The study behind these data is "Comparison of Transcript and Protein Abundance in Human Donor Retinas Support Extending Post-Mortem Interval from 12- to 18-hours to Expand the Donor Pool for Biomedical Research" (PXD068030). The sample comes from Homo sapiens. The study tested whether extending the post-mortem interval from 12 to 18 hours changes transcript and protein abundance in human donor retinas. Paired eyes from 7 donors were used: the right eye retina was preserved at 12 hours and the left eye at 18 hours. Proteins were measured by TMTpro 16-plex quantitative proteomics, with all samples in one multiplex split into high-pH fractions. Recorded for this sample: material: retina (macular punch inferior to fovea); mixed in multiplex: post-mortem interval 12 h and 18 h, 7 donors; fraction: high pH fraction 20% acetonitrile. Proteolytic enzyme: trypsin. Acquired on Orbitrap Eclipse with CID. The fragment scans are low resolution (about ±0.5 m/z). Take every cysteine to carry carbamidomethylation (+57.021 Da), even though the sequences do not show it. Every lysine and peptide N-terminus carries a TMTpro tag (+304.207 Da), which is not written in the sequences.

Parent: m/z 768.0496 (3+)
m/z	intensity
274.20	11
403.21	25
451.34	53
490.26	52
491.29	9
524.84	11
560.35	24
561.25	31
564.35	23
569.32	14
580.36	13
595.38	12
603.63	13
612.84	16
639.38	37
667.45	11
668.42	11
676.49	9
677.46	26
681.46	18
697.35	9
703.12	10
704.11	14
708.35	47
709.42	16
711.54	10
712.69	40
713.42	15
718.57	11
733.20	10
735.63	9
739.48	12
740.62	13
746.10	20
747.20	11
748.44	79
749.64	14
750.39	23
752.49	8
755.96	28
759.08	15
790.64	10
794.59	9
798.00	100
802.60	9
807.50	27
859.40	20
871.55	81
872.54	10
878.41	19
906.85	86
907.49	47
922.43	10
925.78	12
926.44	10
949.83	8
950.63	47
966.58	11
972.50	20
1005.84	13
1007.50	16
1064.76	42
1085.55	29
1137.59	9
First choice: ANCIDSTASAEAVFASEVR
Confidence: firm
Molecular formula: C90[13C]7H157N25[15N]2O35S
Bonds covered: 9 of 18
From protein: RNA 2'-O-methyltransferase FBLL1 (FBLL1, A6NHQ2)
Precursor neutral mass: 2301.127 Da
Residues the ladder does not order: A1-A8, E11-A12, A15-S16
Ions assigned: 274.20 y2, 403.21 y3, 490.26 y4 or b2, 561.25 y5, 612.84 b9^2+, 639.38 b10-H2O^2+, 708.35 y6, 709.42 y6 isotope, 712.69 y14^2+ or b11^2+, 739.48 b12-H2O^2+, 748.44 b12^2+, 798.00 b13^2+, 807.50 y7, 871.55 b14^2+, 878.41 y8 or b5, 906.85 y17^2+ or b15^2+, 950.63 b16^2+, 1007.50 y9, 1064.76 b18^2+, 1137.59 b8